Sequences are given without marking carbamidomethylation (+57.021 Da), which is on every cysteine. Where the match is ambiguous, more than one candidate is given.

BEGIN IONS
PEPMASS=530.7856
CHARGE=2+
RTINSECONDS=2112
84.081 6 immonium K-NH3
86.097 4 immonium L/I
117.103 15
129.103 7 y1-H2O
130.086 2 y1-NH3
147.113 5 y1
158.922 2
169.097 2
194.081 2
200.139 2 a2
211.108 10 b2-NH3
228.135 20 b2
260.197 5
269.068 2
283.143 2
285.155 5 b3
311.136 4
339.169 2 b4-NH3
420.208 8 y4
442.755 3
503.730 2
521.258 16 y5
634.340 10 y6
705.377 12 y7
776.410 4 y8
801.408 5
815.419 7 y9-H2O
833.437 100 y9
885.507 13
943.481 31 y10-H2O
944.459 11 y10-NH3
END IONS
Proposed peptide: VQGAALTGSEK (secure, 99%)
Mods: none
Molecular formula: C44H77N13O17
Theoretical neutral mass: 1059.5560 Da
Error: +0.6 ppm
Share of listed intensity explained: 82%
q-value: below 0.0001
Measured neutral mass: 1059.557 Da

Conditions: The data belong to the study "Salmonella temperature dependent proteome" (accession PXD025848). The analysed material came from Salmonella enterica subsp. enterica serovar Typhimurium str. 14028S. Sample details: strain: 14028s (NCTC 12023); genotype: wild type; material: whole cell lysate; treatment: growth temperature 20 °C; medium: LB medium. The protease here was trypsin. The experiment used Q Exactive as its mass spectrometer.